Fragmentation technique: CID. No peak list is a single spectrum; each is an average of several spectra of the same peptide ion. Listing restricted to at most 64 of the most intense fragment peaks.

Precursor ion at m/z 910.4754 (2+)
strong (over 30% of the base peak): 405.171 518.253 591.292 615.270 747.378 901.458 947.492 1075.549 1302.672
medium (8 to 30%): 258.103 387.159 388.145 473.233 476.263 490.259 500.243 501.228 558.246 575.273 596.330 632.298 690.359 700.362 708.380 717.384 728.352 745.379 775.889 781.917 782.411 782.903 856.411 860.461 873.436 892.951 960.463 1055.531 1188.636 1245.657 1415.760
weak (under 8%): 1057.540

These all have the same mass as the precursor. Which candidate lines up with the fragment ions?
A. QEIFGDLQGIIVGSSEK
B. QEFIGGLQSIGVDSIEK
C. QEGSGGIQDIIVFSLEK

The peptide is QEFIGGLQSIGVDSIEK (B). Count of matched b and y ions: 6 for A, 21 for B and 4 for C.

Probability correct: 0.99
Identified fragments:
  476.26 y4
  591.29 y5 +D
  690.36 y6 +V
  747.38 y7 +G
  860.46 y8 +I
  947.49 y9 +S
  1075.55 y10 +Q
  1188.64 y11 +L
  1245.66 y12 +G
  1302.67 y13 +G
  1415.76 y14 +I
  708.38 y14++
  781.92 y15++ +F
  258.10 b2 +QE
  405.17 b3 +F
  518.25 b4 +I
  575.27 b5 +G
  632.30 b6 +G
  745.38 b7 +L
  873.44 b8 +Q
  960.46 b9 +S
  1057.54 y10-H2O
  387.16 b3-H2O
  388.15 b3-NH3
  500.24 b4-H2O
  501.23 b4-NH3
  558.25 b5-NH3
  615.27 b6-NH3
  728.35 b7-NH3
  856.41 b8-NH3
  1055.53 b10-H2O
  490.26 a4
  717.38 a7
  901.46 p-H2O++
  782.41 y15++ M+1
  782.90 y15++ M+2